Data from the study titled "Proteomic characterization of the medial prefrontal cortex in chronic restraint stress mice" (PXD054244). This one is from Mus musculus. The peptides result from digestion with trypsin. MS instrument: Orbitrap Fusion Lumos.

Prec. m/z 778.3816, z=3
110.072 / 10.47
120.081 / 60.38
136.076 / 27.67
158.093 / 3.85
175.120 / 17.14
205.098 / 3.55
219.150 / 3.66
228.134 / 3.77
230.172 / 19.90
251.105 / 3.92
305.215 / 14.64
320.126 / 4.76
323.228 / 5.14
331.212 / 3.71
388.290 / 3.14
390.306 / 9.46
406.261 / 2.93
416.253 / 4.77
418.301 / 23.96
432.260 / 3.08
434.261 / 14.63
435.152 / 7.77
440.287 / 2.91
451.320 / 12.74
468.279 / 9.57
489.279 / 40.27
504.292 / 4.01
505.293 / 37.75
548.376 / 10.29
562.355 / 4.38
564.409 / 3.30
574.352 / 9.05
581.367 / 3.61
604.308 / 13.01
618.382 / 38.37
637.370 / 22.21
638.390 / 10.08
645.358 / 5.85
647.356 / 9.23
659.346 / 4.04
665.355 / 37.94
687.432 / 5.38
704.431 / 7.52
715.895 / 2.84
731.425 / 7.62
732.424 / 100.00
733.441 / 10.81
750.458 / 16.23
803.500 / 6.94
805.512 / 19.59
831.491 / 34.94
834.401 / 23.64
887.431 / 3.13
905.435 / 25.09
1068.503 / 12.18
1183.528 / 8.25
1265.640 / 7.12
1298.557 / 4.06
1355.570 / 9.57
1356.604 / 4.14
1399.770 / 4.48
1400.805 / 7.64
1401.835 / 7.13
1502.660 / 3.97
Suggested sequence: [+304.2071]-EALNVFGDDYATEDGTGVR, confident, 99%
Modifications: a TMTpro tag on the N-terminus; Theoretical neutral mass: 2332.1144 Da; Explained intensity: 63%; Cleavages seen: 16 of 18; Organism: Mus musculus; Residues the ladder does not order: T12-E13, G17-V18
Peak identities: 732.424 -> b4; 120.081 -> imm. F; 489.279 -> y5; 618.382 -> b3; 505.293 -> b2; 831.491 -> b5; 136.076 -> imm. Y; 905.435 -> y9; 834.401 -> y8; 175.120 -> y1; 305.215 -> tag ion; 434.261 -> b1; 604.308 -> y6; 1068.503 -> y10; 1355.570 -> y13; 1183.528 -> y11; 435.152 -> internal FGDD; 704.431 -> a4; 1265.640 -> b9; 803.500 -> a5; 320.126 -> internal FGD; 1298.557 -> y12; 1502.660 -> y14; 158.093 -> y1-NH3; 228.134 -> internal LN; 331.212 -> y3; 205.098 -> internal FG; 887.431 -> y9-H2O; 432.260 -> y4; 406.261 -> a1